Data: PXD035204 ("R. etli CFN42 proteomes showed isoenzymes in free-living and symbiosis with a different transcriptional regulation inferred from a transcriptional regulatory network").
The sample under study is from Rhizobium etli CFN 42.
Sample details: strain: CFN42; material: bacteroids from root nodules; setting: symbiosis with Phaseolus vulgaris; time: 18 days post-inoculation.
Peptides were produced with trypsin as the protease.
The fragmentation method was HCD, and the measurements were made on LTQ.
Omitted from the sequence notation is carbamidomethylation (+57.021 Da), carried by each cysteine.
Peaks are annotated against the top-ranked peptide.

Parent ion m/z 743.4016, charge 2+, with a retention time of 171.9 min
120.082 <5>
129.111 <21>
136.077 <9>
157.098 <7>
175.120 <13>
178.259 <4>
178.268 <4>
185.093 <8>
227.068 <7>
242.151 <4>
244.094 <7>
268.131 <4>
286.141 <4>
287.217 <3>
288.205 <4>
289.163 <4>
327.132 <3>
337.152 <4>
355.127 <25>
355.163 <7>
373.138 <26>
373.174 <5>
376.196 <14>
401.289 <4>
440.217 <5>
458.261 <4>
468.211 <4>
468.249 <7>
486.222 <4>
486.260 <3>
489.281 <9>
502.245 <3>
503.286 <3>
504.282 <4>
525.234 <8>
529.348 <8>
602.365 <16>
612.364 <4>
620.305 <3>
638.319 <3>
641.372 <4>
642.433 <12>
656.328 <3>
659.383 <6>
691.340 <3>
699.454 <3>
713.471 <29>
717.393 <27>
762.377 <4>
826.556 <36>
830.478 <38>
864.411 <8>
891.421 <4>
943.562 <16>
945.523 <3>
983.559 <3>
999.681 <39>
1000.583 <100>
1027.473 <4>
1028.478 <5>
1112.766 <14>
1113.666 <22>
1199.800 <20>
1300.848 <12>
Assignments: {"y1 +R": 175.120, "y2 +N": 289.163, "y3 +S": 376.196, "y4 +L": 489.281, "y5 +L": 602.365, "y6 +D": 717.393, "y7 +L": 830.478, "y8 +L": 943.562, "y9 +G": 1000.583, "y10 +I": 1113.666, "b3 +EDQ": 373.138, "b4 +I": 486.222, "b6 +GL": 656.328, "y9-NH3": 983.559, "y11-H2O 2+": 612.364, "b2-H2O": 227.068, "b3-H2O": 355.127, "b4-H2O": 468.211, "b5-H2O": 525.234, "b6-H2O": 638.319, "QI internal": 242.151, "DQ internal": 244.094}
Top candidate: EDQIGLLDLLSNR (prob. 99%)
Mods: none
Chemical formula: C63H108N18O23
Calculated mass: 1484.7835 Da
Precursor mass error: +3.5 ppm
Matched intensity: 51%
Bonds covered: 10 of 12
Organism: Rhizobium etli
Neutral mass: 1484.789 Da